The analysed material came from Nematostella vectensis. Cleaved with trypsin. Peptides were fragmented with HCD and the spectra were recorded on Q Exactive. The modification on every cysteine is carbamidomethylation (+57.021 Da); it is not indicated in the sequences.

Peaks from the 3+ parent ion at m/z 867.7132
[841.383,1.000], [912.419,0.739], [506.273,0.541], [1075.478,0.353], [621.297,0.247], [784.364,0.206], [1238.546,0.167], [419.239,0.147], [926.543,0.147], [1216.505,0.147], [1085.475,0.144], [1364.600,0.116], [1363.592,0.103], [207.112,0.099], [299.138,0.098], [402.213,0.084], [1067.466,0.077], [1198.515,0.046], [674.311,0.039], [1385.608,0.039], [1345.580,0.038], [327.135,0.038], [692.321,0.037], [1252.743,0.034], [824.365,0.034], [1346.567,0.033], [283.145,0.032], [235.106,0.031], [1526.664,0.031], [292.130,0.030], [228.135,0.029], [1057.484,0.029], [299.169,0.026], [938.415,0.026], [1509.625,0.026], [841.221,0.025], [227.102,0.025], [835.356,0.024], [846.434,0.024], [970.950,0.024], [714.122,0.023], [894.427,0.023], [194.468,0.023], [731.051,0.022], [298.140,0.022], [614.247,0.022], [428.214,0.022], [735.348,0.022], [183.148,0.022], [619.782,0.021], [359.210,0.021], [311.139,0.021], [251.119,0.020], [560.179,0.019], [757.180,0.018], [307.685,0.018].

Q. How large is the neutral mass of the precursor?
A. (m/z − 1.00728) × 3 = 2600.118 Da.

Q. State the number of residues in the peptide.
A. Peptide length = 22 residues.

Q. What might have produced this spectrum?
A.
1) AGLGETYYTEMFYYAGYDSPFR	0.99

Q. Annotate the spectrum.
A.
419.239  y3
506.273  y4
621.297  y5
784.364  y6
841.383  y7
912.419  y8
1075.478  y9
1238.546  y10
619.782  y10(2+)
1385.608  y11
299.169  b4
428.214  b5
692.321  b7
1085.475  b10
1216.505  b11
1363.592  b12
1526.664  b13
402.213  y3-NH3
824.365  y7-NH3
894.427  y8-H2O
1057.484  y9-H2O
674.311  b7-H2O
938.415  b9-H2O
1067.466  b10-H2O
1198.515  b11-H2O
1345.580  b12-H2O
207.112  internal YA-CO
228.135  internal GLG
235.106  internal YA
283.145  internal FY-CO
292.130  internal YAG
299.138  internal YY-CO
311.139  internal FY
327.135  internal YY
1364.600  b12 M+1

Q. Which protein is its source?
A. HEBP2 protein (NEMVEDRAFT_v1g125664, A7SP48), residues 108 to 129.

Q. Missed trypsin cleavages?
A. No site was missed.

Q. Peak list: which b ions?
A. b4, b5, b7, b10, b11, b12 and b13.